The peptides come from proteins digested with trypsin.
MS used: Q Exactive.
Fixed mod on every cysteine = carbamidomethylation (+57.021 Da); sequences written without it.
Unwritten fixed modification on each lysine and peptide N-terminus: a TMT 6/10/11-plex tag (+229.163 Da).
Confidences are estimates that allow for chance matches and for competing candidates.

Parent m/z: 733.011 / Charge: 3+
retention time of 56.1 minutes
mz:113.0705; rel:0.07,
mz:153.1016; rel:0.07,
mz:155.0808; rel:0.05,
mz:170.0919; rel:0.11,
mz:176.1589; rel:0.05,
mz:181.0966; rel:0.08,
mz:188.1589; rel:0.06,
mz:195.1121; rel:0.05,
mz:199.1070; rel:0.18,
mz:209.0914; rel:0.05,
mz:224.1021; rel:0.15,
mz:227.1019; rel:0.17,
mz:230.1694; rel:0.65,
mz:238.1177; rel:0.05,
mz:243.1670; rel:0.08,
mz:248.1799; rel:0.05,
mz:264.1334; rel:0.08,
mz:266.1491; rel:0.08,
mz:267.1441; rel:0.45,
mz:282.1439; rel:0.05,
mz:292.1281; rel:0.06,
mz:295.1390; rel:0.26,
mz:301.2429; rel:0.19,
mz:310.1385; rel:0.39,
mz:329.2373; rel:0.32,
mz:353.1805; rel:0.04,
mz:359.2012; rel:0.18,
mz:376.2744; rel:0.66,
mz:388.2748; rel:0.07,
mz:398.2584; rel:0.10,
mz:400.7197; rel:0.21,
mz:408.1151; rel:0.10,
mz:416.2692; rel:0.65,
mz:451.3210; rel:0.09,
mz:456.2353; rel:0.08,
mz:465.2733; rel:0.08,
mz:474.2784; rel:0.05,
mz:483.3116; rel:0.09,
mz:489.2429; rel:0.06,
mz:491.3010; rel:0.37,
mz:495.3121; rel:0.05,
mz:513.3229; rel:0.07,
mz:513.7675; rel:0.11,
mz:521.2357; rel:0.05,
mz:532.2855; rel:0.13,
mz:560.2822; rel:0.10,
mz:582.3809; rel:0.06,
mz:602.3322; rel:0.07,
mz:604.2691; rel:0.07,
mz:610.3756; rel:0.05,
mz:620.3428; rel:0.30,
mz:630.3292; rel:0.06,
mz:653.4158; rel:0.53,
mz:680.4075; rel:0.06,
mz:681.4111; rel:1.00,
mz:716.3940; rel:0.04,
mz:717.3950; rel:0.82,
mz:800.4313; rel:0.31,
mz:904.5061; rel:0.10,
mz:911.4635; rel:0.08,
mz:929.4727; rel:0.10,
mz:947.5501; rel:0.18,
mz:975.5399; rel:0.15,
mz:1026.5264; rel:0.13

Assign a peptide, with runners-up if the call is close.
- VSPPAPGS[Phospho]APET[Phospho]PEDK (99%)

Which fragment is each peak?
int PG 155.0808
int PP 195.1121
int PE-CO 199.1070
int PE-H2O 209.0914
int PE 227.1019
cleaved tag 230.1694
int SPP-H2O 264.1334
int PPA 266.1491
int SPP 282.1439
a(1)+ 301.2429
b(1)+ 329.2373
int SPPA 353.1805
y(4)++ 359.2012
y(1)+ 376.2744
a(2)+ 388.2748
b(2)-H2O+ 398.2584
y(5)-H3PO4++ 400.7197
int PET[Phospho] 408.1151
b(2)+ 416.2692
y(2)-NH3+ 474.2784
y(2)+ 491.3010
b(3)-H2O+ 495.3121
b(3)+ 513.3229
y(7)-H3PO4++ 513.7675
a(4)+ 582.3809
y(3)-H2O+ 602.3322
b(4)+ 610.3756
y(3)+ 620.3428
a(5)+ 653.4158
b(5)+ 681.4111
y(4)+ 717.3950
y(5)-H3PO4+ 800.4313
b(8)-H3PO4+ 904.5061
y(6)-H3PO4+ 929.4727
b(9)-H3PO4+ 975.5399
y(7)-H3PO4+ 1026.5264

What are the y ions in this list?
y1, y2, y3 and y4.